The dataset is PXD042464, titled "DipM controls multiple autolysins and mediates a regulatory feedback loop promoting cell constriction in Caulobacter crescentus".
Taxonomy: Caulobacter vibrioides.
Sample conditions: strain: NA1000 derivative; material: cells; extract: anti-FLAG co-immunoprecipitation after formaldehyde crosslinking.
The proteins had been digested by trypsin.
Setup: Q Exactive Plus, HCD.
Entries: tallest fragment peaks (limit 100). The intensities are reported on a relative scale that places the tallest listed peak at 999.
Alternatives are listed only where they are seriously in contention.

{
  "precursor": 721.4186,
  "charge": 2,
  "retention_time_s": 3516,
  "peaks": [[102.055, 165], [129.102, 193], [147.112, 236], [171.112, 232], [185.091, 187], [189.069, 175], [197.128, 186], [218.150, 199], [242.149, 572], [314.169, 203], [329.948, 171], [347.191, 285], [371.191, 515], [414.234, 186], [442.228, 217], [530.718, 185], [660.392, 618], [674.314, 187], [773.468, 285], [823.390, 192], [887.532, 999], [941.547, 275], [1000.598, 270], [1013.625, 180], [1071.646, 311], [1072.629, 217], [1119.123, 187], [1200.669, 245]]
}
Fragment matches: 147.112 = y1; 218.150 = y2; 347.191 = y3; 660.392 = y6; 773.468 = y7; 1000.598 = y9; 1071.646 = y10; 1200.669 = y11; 242.149 = b3; 371.191 = b4; 442.228 = b5; 129.102 = y1-H2O; 414.234 = a5; 171.112 = int. GL; 314.169 = int. LEA; 102.055 = E immonium
Assignment: AGLEAINILTVEAK (99%)
Elemental formula: C64H112N16O21
Calculated monoisotopic mass: 1440.8188 Da
Error: +2.7 ppm
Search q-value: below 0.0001
Protein match: Valine--tRNA ligase (valS, Q9A8N3)
Location: 308-321
Order taken from the database: A1-L3, I6-N7, L9-V11